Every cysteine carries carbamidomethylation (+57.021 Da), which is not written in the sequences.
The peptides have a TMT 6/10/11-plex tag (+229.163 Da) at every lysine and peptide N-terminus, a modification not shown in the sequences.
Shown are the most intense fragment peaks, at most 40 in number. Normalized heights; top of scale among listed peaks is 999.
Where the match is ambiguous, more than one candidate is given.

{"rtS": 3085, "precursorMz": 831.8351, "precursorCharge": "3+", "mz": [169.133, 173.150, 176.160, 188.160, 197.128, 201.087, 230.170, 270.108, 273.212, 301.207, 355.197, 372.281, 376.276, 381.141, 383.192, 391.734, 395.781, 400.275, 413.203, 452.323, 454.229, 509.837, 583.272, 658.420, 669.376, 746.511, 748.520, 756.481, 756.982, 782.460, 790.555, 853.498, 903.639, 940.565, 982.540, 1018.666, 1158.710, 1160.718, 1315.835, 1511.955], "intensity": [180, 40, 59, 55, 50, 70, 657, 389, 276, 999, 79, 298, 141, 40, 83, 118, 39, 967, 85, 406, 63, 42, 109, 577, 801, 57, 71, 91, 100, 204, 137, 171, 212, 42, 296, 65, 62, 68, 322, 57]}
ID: AVPGDLAEPVPSLDLGKK
Match probability: 99%
Not ruled out: none
Modified residues: only the fixed ones
Formula: C105[13C]12H196N23[15N]3O32
Theoretical neutral mass: 2492.4823 Da
Error: +0.5 ppm
Explained intensity: 92%
Protein match: Myozenin-3 (Myoz3, Q8R4E4)
Location: 12-29
Protein's organism: Mus musculus
Peptide ends: one end was not made by the enzyme
Assignments: 169.133 = int VP-CO | 197.128 = int VP | 201.087 = int AE | 230.170 = intact tag | 270.108 = int PGD | 273.212 = a1 | 301.207 = b1 | 372.281 = a2 | 376.276 = y1 | 383.192 = int PGDL | 395.781 = y3++ | 400.275 = b2 | 413.203 = int PSLD | 452.323 = y4++ | 454.229 = int PGDLA | 509.837 = y5++ | 583.272 = int PGDLAE | 658.420 = y8++ | 669.376 = b5 | 756.481 = y10++ | 756.982 = y10++ isotope | 782.460 = b6 | 790.555 = y3 | 853.498 = b7 | 903.639 = y4 | 982.540 = b8 | 1018.666 = y5 | 1315.835 = y8 | 1511.955 = y10

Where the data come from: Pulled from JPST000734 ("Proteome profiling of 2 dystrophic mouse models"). Sample organism: Mus musculus. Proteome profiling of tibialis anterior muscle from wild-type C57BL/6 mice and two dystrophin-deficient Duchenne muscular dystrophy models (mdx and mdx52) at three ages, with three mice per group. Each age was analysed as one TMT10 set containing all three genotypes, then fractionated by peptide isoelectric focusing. Conditions of this sample: strain: C57BL/6 background; material: tibialis anterior muscle; health: mixed: healthy and Duchenne muscular dystrophy models; multiplexed genotypes: wild type, mdx, mdx52 (3 mice each); fraction: IEF fraction 52. Enzyme used for proteolysis: trypsin. Instrument used: Q Exactive. Fragmentation used: HCD.